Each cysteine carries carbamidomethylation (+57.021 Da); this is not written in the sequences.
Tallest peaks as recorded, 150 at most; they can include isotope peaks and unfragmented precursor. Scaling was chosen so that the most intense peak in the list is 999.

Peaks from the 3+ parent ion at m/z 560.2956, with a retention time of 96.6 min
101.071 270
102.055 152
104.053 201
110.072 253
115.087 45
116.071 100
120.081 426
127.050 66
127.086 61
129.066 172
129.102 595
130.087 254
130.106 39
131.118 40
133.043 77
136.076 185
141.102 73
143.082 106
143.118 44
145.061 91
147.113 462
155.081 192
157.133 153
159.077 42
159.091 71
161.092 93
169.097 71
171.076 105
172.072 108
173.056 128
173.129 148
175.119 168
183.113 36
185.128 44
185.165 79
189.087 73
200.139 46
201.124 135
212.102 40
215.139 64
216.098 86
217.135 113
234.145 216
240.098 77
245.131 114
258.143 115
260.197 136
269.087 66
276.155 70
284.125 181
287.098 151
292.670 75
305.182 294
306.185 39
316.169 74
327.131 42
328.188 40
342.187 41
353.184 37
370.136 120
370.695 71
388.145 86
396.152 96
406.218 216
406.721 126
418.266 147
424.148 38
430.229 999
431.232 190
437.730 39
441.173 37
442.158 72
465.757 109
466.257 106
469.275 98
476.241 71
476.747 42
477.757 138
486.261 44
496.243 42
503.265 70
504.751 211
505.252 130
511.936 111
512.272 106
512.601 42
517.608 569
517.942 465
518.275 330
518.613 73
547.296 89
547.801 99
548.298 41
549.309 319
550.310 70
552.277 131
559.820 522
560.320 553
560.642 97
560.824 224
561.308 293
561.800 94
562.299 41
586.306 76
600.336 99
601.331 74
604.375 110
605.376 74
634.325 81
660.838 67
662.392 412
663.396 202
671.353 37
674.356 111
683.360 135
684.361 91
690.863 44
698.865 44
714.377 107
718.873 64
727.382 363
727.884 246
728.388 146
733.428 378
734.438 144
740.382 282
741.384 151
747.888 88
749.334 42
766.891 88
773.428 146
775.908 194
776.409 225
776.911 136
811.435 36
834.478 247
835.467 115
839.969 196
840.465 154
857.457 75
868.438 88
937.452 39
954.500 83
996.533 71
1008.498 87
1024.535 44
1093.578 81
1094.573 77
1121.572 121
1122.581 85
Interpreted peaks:
101.071 a2
102.055 imm(E)
120.081 imm(F)
129.066 b2
129.102 y1-H2O
130.087 y1-NH3
130.106 y1-H2O isotope
147.113 y1
258.143 y2-H2O
276.155 y2
284.125 internal PGE
370.695 b8++
406.218 b9++
406.721 b9++ isotope
430.229 y4
431.232 y4 isotope
517.608 y16+++
517.942 y16+++ isotope
518.275 y16+++ 2nd isotope
518.613 y16+++ 3rd isotope
586.306 b6
600.336 y6
698.865 y14++
714.377 y7
718.873 y15-NH3++
727.382 y15++
727.884 y15++ isotope
728.388 y15++ 2nd isotope
740.382 b8
741.384 b8 isotope
766.891 b17++
775.908 y16++
776.409 y16++ isotope
776.911 y16++ 2nd isotope
868.438 b10
1093.578 y12
1094.573 y12 isotope
Proposed sequence: GAPGFRGPAGPNGIPGEK [0.99]
PTMs: none; Formula: C74H115N23O22; Explained intensity: 39%; Cleavages seen: 12 of 17; Protein: Collagen alpha-1(III) chain (COL3A1, P02461); Location: 486-503; Taxon: Homo sapiens; Measured neutral mass: 1677.865 Da

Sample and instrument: Species: Homo sapiens. Peptides were produced with trypsin as the protease. Frag. method: HCD.